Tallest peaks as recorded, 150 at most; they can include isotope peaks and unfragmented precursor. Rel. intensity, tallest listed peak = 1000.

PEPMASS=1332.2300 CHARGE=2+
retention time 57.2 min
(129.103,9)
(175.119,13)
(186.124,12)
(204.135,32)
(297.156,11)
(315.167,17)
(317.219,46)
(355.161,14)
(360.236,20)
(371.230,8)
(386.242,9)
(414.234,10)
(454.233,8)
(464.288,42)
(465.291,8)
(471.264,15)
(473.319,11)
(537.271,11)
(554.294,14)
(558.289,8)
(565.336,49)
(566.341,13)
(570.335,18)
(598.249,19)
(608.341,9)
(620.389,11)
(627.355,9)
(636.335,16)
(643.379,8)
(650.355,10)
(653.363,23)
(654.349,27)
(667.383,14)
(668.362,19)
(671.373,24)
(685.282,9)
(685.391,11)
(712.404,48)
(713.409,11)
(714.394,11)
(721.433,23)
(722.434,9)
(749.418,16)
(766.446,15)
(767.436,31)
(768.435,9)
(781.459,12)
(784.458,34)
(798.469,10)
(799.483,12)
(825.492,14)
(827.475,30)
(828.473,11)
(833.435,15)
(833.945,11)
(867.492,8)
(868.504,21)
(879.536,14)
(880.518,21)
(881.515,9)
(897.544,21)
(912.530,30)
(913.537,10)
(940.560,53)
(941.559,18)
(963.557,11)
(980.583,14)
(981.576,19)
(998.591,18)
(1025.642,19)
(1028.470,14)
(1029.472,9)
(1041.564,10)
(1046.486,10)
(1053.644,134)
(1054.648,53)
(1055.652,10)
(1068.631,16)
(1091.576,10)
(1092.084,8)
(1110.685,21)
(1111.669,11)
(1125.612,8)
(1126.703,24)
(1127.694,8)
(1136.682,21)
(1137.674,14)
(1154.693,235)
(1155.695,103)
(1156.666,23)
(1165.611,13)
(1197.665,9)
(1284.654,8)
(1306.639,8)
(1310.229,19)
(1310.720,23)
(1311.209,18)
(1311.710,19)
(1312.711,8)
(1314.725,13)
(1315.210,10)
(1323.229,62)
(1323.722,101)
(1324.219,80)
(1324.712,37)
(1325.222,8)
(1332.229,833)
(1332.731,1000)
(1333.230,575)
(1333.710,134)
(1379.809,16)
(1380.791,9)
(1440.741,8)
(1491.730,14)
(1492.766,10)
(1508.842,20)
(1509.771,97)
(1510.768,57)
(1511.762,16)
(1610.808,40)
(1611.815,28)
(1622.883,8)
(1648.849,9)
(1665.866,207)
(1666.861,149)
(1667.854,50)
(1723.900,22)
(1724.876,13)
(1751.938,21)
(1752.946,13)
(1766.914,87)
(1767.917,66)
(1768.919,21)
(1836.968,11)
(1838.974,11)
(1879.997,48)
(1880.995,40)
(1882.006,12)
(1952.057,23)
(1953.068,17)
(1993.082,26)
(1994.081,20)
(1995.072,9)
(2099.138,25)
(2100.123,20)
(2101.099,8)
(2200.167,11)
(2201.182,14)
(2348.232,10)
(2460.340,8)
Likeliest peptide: RVTNVGSLLLTPQENESLFTFLGK [firm, 99%]
Molecular formula: C120H195N31O37 | Precursor error: +4.7 ppm | Backbone bonds with an ion: 18 of 23 | Protein match: Actin nucleation-promoting factor WASL (WASL, O00401) | Location: 13-36 | Taxon: Homo sapiens | Measured neutral mass: 2662.445 Da | Stretches of unproven order: R1-N4, P12-Q13, G23-K24
Interpreted peaks: 129.103 [y1-H2O+], 186.124 [y2-H2O+], 204.135 [y2+], 297.156 [internal VTN-H2O], 315.167 [internal VTN], 317.219 [y3+], 355.161 [internal PQE], 371.230 [internal GSLL], 414.234 [internal VTNV], 454.233 [b4-NH3+], 464.288 [y4+], 465.291 [y4+ isotope], 471.264 [b4+], 565.336 [y5+], 566.341 [y5+ isotope], 570.335 [b5+], 598.249 [internal PQENE], 627.355 [b6+], 685.282 [internal PQENES], 712.404 [y6+], 713.409 [y6+ isotope], 714.394 [b7+], 799.483 [a8+], 825.492 [y7+], 827.475 [b8+], 828.473 [b8+ isotope], 912.530 [y8+], 913.537 [y8+ isotope], 940.560 [b9+], 941.559 [b9+ isotope], 1041.564 [y9+], 1053.644 [b10+], 1054.648 [b10+ isotope], 1055.652 [b10+ 2nd isotope], 1091.576 [b20-H2O++], 1092.084 [b20-H2O++ isotope], 1126.703 [a11+], 1136.682 [b11-H2O+], 1154.693 [b11+], 1155.695 [b11+ isotope], 1165.611 [b21-NH3++], 1284.654 [y11+], 1323.229 [parent-H2O++], 1323.722 [parent-H2O++ isotope], 1324.219 [parent-H2O++ 2nd isotope], 1324.712 [parent-H2O++ 3rd isotope], 1332.229 [parent++], 1332.731 [parent++ isotope], 1333.230 [parent++ 2nd isotope], 1379.809 [b13+], 1491.730 [y13-H2O+], 1492.766 [y13-NH3+], 1508.842 [b14+], 1509.771 [y13+], 1510.768 [y13+ isotope], 1511.762 [y13+ 2nd isotope], 1610.808 [y14+], 1611.815 [y14+ isotope], 1622.883 [b15+], 1723.900 [y15+], 1751.938 [b16+], 1752.946 [b16+ isotope], 1836.968 [y16+], 1838.974 [b17+], 1952.057 [b18+], 1953.068 [b18+ isotope], 2099.138 [b19+], 2200.167 [b20+], 2201.182 [b20+ isotope], 2460.340 [b22+]

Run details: The sample comes from Homo sapiens. The digesting enzyme was trypsin. How were the ions fragmented? By HCD.